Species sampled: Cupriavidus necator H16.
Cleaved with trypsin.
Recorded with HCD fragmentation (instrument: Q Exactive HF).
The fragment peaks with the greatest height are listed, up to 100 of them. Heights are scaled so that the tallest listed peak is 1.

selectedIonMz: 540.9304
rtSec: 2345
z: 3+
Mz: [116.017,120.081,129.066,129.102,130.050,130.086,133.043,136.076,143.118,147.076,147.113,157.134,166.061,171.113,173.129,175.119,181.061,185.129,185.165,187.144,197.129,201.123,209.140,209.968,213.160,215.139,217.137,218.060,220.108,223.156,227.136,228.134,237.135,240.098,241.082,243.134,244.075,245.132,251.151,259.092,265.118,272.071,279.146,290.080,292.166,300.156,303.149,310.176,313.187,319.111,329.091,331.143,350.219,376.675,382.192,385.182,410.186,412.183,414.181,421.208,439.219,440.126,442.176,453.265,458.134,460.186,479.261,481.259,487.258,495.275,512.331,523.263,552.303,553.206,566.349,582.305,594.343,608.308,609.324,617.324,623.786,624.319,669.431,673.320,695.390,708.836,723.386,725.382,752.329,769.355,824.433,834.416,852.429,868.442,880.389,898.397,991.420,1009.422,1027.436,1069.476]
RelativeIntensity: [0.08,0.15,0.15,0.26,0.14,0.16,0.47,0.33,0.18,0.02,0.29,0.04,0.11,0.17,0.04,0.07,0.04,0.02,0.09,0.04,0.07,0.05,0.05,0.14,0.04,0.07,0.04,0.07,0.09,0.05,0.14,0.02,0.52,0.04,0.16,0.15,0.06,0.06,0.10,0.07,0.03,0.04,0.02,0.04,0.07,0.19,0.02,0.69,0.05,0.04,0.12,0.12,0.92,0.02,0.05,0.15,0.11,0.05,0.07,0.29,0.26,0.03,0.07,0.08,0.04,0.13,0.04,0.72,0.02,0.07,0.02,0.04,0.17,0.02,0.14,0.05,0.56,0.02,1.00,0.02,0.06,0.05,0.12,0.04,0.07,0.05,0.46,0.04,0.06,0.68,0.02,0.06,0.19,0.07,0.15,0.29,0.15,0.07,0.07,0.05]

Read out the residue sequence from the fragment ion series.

The precursor m/z of 540.9304 at charge 3+ translates to a neutral mass of 1619.769 Da.

y series read C-terminus first; origin at water plus a proton (19.018):
y1 147.113: +128.095 = K
y2 310.176: +163.063 = Y
y3 439.219: +129.043 = E
y4 552.303: +113.084 = L/I
y5 609.324: +57.021 = G
y6 769.355: +160.031 = C(+57.02)
y7 898.397: +129.042 = E
y8 1027.436: +129.039 = E
Going from the last y ion to the whole peptide (MH+): 593.34 = unidentified residues

From a start of one proton (1.007), the b ions read from the N-terminal end:
b2 237.135: +236.128 = a mass that would fit H + V
b3 350.219: +113.084 = L/I
b4 481.259: +131.040 = M
b5 594.343: +113.084 = L/I
b6 723.386: +129.043 = E
b7 852.429: +129.043 = E
b9 1069.476: +217.047 = a mass that would fit C(+57.02) + G

Partial sequence: {236.128}LMLEEC[Carbamidomethyl]GLEYK. L is written for L/I.

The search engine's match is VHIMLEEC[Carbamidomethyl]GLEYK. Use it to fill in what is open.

Gap 236.128 -> VH (236.127)
The whole peptide comes to 1619.769 Da, against 1619.769 measured.

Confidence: 99%
Fragment assignments: y1-H2O (129.102), y1-NH3 (130.086), imm. C(cam) (133.043), imm. Y (136.076), int GL-CO (143.118), y2-NH3 2+ (147.076), y1 (147.113), int GL (171.113), a2 (209.140), int LE-CO (215.139), int IM-CO (217.137), int C[Carbamidomethyl]G (218.060), int HI-CO (223.156), b2 (237.135), int EE-H2O (241.082), int LE (243.134), int IM (245.132), int HI (251.151), int EE (259.092), int EC[Carbamidomethyl]-H2O (272.071), int EC[Carbamidomethyl] (290.080), y2-H2O (292.166), int GLE (300.156), y2 (310.176), int C[Carbamidomethyl]GL (331.143), b3 (350.219), int HIM (382.192), y6 2+ (385.182), y3-H2O (421.208), y3 (439.219), a4 (453.265), int EC[Carbamidomethyl]GL (460.186), b4 (481.259), int IMLE (487.258), int HIML (495.275), y4 (552.303), a5 (566.349), b5 (594.343), y5 (609.324), a6 (695.390), b6 (723.386), y6-NH3 (752.329), y6 (769.355), a7 (824.433), b7-H2O (834.416), b7 (852.429), y7-H2O (880.389), y7 (898.397), y8-H2O (1009.422), y8 (1027.436), b9 (1069.476)